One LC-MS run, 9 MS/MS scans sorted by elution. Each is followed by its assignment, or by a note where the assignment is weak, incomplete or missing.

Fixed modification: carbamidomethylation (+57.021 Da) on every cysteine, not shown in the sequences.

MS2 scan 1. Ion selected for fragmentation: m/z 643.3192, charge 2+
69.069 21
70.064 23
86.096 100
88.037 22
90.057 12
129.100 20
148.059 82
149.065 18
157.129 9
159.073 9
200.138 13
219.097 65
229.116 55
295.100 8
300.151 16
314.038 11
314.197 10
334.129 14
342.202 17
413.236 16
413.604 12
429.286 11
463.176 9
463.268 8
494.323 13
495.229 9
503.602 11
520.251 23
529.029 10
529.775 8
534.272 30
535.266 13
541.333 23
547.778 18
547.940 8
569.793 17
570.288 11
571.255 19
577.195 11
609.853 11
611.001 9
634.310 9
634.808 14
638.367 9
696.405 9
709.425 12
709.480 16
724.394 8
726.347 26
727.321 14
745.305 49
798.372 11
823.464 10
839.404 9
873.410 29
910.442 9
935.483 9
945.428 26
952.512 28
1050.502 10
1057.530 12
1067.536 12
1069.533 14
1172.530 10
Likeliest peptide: LDLACDLFYR
Certainty: probable
Labelled peaks: 873.410 y(6), 1057.530 y(8), 1172.530 y(9), 229.116 b(2), 342.202 b(3), 413.236 b(4), 520.251 y(8)-H2O^2+, 634.310 parent-H2O^2+, 634.808 parent-NH3^2+, 86.096 Imm-L/I

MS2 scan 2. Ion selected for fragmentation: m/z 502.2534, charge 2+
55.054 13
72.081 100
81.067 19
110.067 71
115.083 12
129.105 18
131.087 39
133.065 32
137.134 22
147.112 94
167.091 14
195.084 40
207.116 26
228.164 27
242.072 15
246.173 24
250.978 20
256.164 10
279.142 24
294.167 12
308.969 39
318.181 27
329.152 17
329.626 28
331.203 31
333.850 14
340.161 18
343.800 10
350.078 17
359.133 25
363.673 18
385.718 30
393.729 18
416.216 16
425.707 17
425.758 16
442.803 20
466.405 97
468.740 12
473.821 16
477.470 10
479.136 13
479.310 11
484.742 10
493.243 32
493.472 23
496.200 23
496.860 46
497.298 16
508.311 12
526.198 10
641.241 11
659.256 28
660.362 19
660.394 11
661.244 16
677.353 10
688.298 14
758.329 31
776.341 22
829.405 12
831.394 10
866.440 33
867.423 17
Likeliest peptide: HGWDYVVK
Certainty: confident
Labelled peaks: 147.112 y(1), 508.311 y(4), 866.440 y(7), 195.084 b(2), 496.200 b(4), 659.256 b(5), 758.329 b(6), 641.241 b(5)-H2O, 167.091 a(2), 493.243 parent-H2O^2+, 359.133 int GWD, 72.081 Imm-V

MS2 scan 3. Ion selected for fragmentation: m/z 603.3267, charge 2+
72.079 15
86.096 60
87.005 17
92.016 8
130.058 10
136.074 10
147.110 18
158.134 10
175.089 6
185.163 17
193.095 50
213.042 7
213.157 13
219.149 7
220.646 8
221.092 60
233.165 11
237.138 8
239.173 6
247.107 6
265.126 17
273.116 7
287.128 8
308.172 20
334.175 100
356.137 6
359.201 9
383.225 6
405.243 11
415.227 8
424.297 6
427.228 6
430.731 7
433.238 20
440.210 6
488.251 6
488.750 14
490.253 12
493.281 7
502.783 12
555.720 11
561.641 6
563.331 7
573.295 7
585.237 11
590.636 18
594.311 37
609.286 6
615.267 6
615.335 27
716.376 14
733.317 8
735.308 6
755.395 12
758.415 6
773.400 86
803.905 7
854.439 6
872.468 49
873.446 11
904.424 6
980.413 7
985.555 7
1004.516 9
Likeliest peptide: GYLVGTPEELK
Certainty: confident
Labelled peaks: 147.110 y(1), 615.335 y(5), 308.172 y(5)^2+, 716.376 y(6), 773.400 y(7), 872.468 y(8), 985.555 y(9), 493.281 y(9)^2+, 221.092 b(2), 334.175 b(3), 433.238 b(4), 755.395 y(7)-H2O, 415.227 b(4)-H2O, 573.295 b(6)-H2O, 193.095 a(2), 594.311 parent-H2O^2+, 185.163 int LV-CO, 213.157 int LV, 72.079 Imm-V, 86.096 Imm-L/I, 136.074 Imm-Y

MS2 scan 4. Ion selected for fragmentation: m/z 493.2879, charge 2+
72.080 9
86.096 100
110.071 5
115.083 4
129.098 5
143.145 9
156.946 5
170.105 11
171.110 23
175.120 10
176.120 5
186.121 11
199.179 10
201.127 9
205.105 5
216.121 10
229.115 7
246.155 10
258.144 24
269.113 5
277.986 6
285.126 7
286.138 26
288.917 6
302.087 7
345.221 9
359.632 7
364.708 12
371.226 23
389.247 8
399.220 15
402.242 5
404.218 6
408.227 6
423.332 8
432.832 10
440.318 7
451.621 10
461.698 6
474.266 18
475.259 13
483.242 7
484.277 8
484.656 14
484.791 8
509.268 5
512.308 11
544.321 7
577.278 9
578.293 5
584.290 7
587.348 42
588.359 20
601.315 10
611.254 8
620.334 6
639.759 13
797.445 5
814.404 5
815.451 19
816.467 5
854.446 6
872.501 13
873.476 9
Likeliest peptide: LGDLLEVAR
Certainty: confident
Labelled peaks: 175.120 y(1), 246.155 y(2), 345.221 y(3), 474.266 y(4), 587.348 y(5), 815.451 y(7), 408.227 y(7)^2+, 171.110 b(2), 286.138 b(3), 399.220 b(4), 512.308 b(5), 797.445 y(7)-H2O, 258.144 a(3), 371.226 a(4), 484.277 parent-H2O^2+, 229.115 int DL, 72.080 Imm-V, 86.096 Imm-L/I

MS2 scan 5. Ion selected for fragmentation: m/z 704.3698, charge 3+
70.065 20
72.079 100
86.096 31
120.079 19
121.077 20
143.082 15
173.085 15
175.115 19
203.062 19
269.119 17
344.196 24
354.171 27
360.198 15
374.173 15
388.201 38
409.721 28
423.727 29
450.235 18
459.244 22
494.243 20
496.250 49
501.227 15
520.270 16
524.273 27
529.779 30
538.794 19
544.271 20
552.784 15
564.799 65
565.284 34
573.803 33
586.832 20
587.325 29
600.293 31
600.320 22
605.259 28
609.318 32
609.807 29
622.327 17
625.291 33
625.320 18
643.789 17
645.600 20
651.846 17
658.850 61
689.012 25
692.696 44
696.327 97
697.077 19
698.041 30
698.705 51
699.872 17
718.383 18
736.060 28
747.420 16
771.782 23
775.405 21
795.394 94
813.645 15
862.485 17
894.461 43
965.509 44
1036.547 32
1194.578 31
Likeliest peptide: EHAPVALGAAGTAAVVAESYAR
Certainty: confident
Labelled peaks: 496.250 y(4), 625.291 y(5), 696.327 y(6), 795.394 y(7), 894.461 y(8), 965.509 y(9), 1036.547 y(10), 718.383 b(7), 775.405 b(8), 388.201 b(8)^2+, 423.727 b(9)^2+, 459.244 b(10)^2+, 573.803 b(13)^2+, 609.318 b(14)^2+, 658.850 b(15)^2+, 450.235 b(10)-H2O^2+, 564.799 b(13)-H2O^2+, 600.320 b(14)-H2O^2+, 698.705 parent-NH3^3+, 143.082 int AA, 70.065 Imm-P, 72.079 Imm-V, 86.096 Imm-L/I

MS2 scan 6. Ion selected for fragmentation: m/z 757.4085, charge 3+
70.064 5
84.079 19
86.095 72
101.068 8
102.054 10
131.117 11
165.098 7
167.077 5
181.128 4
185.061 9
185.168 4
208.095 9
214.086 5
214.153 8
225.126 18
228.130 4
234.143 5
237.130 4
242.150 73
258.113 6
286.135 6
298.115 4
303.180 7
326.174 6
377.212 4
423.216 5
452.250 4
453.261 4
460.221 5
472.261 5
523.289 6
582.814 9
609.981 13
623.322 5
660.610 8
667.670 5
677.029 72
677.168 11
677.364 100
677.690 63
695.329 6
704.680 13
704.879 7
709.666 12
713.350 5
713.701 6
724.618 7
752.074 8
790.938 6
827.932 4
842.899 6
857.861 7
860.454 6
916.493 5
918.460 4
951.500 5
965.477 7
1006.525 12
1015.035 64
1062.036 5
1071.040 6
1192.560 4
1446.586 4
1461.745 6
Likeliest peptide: IQPPVESLDQVKNEGLAFASK
Certainty: possible
Labelled peaks: 234.143 y(2), 452.250 y(4), 523.289 y(5), 1015.035 y(19)^2+, 677.029 y(19)^3+, 242.150 b(2), 918.460 y(9)-H2O, 1006.525 y(19)-NH3^2+, 225.126 b(2)-NH3, 214.153 a(2), 70.064 Imm-P, 86.095 Imm-L/I, 102.054 Imm-E, 677.364 y(19)^3+ isotope

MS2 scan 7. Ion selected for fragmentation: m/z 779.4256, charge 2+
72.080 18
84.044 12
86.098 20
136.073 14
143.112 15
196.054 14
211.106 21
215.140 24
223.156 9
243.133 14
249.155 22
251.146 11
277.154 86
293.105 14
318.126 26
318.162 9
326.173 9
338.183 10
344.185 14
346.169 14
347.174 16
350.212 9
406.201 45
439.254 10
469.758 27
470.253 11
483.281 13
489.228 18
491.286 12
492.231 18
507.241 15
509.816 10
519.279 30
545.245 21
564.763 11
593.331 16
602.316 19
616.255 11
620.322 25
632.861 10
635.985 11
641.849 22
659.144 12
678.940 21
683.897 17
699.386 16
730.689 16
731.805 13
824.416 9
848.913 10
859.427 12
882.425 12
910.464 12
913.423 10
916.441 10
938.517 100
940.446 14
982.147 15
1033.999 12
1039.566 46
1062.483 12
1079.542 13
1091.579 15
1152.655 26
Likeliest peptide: LYEITPPVNWGIR
Certainty: probable
Labelled peaks: 938.517 y(8), 469.758 y(8)^2+, 1039.566 y(9), 1152.655 y(10), 277.154 b(2), 406.201 b(3), 519.279 b(4), 620.322 b(5), 602.316 b(5)-H2O, 491.286 a(4), 507.241 int YEIT, 72.080 Imm-V, 84.044 Imm-E-H2O, 86.098 Imm-L/I, 136.073 Imm-Y

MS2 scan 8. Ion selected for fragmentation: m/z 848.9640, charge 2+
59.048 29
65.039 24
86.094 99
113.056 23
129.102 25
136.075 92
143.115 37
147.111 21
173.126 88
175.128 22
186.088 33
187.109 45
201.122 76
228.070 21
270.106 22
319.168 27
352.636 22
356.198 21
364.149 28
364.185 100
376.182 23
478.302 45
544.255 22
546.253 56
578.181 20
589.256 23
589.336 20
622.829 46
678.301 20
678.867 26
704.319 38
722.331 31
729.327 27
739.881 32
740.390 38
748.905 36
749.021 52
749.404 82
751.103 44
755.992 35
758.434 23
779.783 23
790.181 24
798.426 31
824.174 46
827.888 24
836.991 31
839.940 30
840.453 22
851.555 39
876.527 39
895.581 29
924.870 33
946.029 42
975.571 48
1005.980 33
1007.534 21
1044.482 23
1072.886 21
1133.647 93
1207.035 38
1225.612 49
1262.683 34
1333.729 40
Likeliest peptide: SIYAEGTVDAVLFLAK
Certainty: confident
Labelled peaks: 147.111 y(1), 478.302 y(4), 876.527 y(8), 975.571 y(9), 1133.647 y(11), 1262.683 y(12), 1333.729 y(13), 748.905 y(14)^2+, 201.122 b(2), 364.185 b(3), 722.331 b(7), 129.102 y(1)-H2O, 739.881 y(14)-H2O^2+, 740.390 y(14)-NH3^2+, 546.253 b(5)-H2O, 704.319 b(7)-H2O, 173.126 a(2), 839.940 parent-H2O^2+, 840.453 parent-NH3^2+, 364.149 int YAE, 86.094 Imm-L/I, 136.075 Imm-Y

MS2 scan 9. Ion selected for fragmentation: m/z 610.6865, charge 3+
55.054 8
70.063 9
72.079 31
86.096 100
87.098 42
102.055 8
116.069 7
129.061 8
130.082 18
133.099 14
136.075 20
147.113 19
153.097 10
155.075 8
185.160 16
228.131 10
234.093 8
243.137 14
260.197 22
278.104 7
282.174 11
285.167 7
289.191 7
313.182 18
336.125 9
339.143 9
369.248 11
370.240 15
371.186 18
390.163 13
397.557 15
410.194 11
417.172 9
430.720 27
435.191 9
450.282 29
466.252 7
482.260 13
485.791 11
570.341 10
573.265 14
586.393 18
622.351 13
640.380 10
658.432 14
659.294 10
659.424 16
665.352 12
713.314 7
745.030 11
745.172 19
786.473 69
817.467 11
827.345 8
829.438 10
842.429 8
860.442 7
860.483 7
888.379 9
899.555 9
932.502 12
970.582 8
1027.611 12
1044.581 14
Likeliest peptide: YDGVVGVLGAIEAINVLK
Certainty: confident
Labelled peaks: 147.113 y(1), 260.197 y(2), 586.393 y(5), 786.473 y(7), 899.555 y(8), 450.282 y(8)^2+, 970.582 y(9), 485.791 y(9)^2+, 1027.611 y(10), 336.125 b(3), 435.191 b(4), 860.442 b(9), 1044.581 b(11), 640.380 y(13)-NH3^2+, 417.172 b(4)-H2O, 573.265 b(6)-H2O, 842.429 b(9)-H2O, 369.248 int VGVL, 72.079 Imm-V, 86.096 Imm-L/I, 102.055 Imm-E, 136.075 Imm-Y

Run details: Taxon: Morus alba. Sample details: material: suspension culture cells; extract: total protein, phenol extraction, tryptic digest; treatment: control (unelicited); time: 72 h. Enzymatic digestion was performed using trypsin. The instrument was 6550 iFunnel Q-TOF LC/MS, and the fragmentation method was CID.